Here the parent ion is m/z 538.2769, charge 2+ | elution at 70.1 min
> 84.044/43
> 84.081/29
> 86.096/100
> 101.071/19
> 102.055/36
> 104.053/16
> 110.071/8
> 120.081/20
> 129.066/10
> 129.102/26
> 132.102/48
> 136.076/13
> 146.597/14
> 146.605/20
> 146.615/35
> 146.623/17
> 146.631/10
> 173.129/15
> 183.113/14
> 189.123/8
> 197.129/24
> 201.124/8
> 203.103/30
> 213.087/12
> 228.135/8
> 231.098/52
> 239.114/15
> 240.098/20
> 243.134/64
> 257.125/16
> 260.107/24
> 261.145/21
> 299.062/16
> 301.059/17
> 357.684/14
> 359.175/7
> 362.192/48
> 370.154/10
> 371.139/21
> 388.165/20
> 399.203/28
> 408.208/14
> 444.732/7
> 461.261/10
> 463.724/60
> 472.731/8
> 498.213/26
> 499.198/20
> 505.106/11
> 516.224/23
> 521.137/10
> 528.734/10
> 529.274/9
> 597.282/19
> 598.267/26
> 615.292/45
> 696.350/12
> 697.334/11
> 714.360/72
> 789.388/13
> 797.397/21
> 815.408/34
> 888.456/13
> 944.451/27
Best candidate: QQMQVVTEL 99%
Matched intensity: 69% | From protein: Homeobox protein PKNOX1 (PKNOX1, P55347) | Protein positions: 16-24 | Taxon: Homo sapiens
Assigned peaks:
84.044  Imm-E-H2O
86.096  Imm-L/I
101.071  a1
102.055  Imm-E
104.053  Imm-M
132.102  y1
173.129  internal VT-CO
183.113  internal VT-H2O
201.124  internal VT
203.103  internal TE-CO
213.087  internal TE-H2O
228.135  internal QV
231.098  internal TE
239.114  b2-H2O
240.098  b2-NH3
243.134  y2-H2O
257.125  b2
260.107  internal QM
261.145  y2
359.175  internal MQV
362.192  y3
370.154  b3-H2O
371.139  b3-NH3
388.165  b3
461.261  y4
498.213  b4-H2O
499.198  b4-NH3
516.224  b4
529.274  p-H2O(2+)
597.282  b5-H2O
598.267  b5-NH3
615.292  b5
696.350  b6-H2O
697.334  b6-NH3
714.360  b6
797.397  b7-H2O
815.408  b7
944.451  b8

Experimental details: Taxonomy: Homo sapiens. Conditions of this sample: run type: fraction series; strain: SK-N-MC expressing HLA-A*02:01; material: cells; health: Ewing sarcoma; treatment: interferon gamma; dose: 100 IU/mL; time: 24 h; extract: HLA class I peptides (bb7.2 immunoprecipitation); fraction: 9. No protease digestion was performed before the peptides were measured. Acquisition details: instrument Orbitrap Fusion, fragmentation HCD.